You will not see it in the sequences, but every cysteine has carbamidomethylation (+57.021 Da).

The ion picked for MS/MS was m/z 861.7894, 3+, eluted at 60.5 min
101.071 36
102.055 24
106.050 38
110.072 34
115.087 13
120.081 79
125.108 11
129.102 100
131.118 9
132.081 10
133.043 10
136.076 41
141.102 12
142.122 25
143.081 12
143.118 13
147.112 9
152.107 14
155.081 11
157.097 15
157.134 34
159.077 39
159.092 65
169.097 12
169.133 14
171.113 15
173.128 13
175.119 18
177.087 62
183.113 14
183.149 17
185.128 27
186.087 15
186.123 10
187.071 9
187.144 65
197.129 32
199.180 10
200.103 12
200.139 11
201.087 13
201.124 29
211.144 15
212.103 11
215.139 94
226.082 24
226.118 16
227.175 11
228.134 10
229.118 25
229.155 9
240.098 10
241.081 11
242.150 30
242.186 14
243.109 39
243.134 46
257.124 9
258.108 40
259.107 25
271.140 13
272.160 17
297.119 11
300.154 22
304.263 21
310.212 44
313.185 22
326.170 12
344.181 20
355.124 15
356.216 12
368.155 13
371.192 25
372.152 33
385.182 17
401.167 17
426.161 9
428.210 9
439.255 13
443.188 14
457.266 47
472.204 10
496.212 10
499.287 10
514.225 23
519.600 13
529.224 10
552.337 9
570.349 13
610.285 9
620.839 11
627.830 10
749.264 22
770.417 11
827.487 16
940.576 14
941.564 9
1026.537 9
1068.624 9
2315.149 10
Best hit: LTLEIKELQGDIDALQAANQELAS (confidence 90%)
Modified residues: none | Formula: C111H187N29O41 | Monoisotopic mass: 2582.3439 Da | Precursor error: +0.9 ppm | Peptide ends: one end was not made by the enzyme
Peak identities:
101.071,imm(Q)
102.055,imm(E)
106.050,y1
159.077,y2-H2O
177.087,y2
187.144,a2
197.129,b2-H2O
215.139,b2
257.124,int AAN
271.140,int QAA
272.160,y3-H2O
300.154,int IDA
310.212,b3-H2O
313.185,int ALQ
326.170,int TLE-H2O
344.181,int TLE
356.216,int LEI
371.192,int ELQ
372.152,int NQE
385.182,int QAAN
401.167,int GDID
439.255,b4-H2O
443.188,int ANQE
457.266,b4
499.287,int KELQ
552.337,b5-H2O
570.349,b5
620.839,b11++
770.417,b14++
827.487,b7
940.576,b8
1068.624,b9

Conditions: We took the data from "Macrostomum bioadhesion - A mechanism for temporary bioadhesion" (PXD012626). Sample origin: Macrostomum lignano. The sample: strain: DV1. enzyme=trypsin. Acquisition details: instrument Q Exactive, fragmentation HCD.